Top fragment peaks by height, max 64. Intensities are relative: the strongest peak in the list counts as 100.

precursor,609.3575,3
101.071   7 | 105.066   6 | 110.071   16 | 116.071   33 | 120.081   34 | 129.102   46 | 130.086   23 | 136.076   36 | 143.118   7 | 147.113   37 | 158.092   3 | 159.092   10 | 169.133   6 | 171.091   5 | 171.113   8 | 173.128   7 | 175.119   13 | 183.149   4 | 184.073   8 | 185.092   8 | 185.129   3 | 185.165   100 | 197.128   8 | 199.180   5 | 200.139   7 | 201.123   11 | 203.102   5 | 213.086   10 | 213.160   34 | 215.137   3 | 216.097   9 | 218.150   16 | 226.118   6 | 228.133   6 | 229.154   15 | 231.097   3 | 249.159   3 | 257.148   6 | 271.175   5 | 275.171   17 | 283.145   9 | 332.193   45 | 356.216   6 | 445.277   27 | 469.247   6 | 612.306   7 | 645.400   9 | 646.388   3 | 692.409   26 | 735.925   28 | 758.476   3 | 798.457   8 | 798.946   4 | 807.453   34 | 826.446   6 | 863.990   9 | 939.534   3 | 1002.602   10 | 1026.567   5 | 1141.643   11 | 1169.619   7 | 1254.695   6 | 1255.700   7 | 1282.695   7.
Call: VLE(me)SPQRPFLSILGGAK
Reliability: 0.90
Elemental formula: C84H140N22O23; Calculated monoisotopic mass: 1825.0462 Da; Intensity explained: 69%; Protein: Phosphoglycerate kinase (pgk-1, P38667); Taxon: Neurospora crassa; Order not fixed by the main ion series: P5-R7, P8-F9, L10-I12
Ion assignments:
101.071   7 = imm Q | 105.066   6 = ? | 110.071   16 = ? | 116.071   33 = ? | 120.081   34 = imm F | 129.102   46 = y1-H2O | 130.086   23 = y1-NH3 | 136.076   36 = ? | 143.118   7 = int LG-CO | 147.113   37 = y1 | 158.092   3 = ? | 159.092   10 = ? | 169.133   6 = ? | 171.091   5 = ? | 171.113   8 = int LG | 173.128   7 = ? | 175.119   13 = ? | 183.149   4 = ? | 184.073   8 = ? | 185.092   8 = int SP | 185.129   3 = ? | 185.165   100 = a2 | 197.128   8 = ? | 199.180   5 = ? | 200.139   7 = y2-H2O | 201.123   11 = y2-NH3 | 203.102   5 = int E(me)S-CO | 213.086   10 = int E(me)S-H2O | 213.160   34 = b2 | 215.137   3 = ? | 216.097   9 = ? | 218.150   16 = y2 | 226.118   6 = int PQ | 228.133   6 = int LGG | 229.154   15 = int LE(me)-CO | 231.097   3 = int E(me)S | 249.159   3 = ? | 257.148   6 = int LE(me) | 271.175   5 = ? | 275.171   17 = y3 | 283.145   9 = ? | 332.193   45 = y4 | 356.216   6 = b3 | 445.277   27 = y5 | 469.247   6 = ? | 612.306   7 = ? | 645.400   9 = ? | 646.388   3 = ? | 692.409   26 = y13 2+ | 735.925   28 = y14 2+ | 758.476   3 = y8 | 798.457   8 = y15-H2O 2+ | 798.946   4 = y15-NH3 2+ | 807.453   34 = y15 2+ | 826.446   6 = ? | 863.990   9 = y16 2+ | 939.534   3 = ? | 1002.602   10 = y10 | 1026.567   5 = ? | 1141.643   11 = ? | 1169.619   7 = ? | 1254.695   6 = ? | 1255.700   7 = ? | 1282.695   7 = ?.

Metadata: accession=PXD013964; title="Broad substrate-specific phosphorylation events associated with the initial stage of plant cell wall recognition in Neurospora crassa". In terms of species, the sample is from Neurospora crassa. Conditions of this sample: strain: FGSC 2489; genotype: wild type; medium: Vogel's salts, pre-grown on 2% sucrose; treatment: glucomannodextrins; dose: 2 mM; time: 2 minute. The sample was digested using trypsin. For these measurements the instrument was Q Exactive.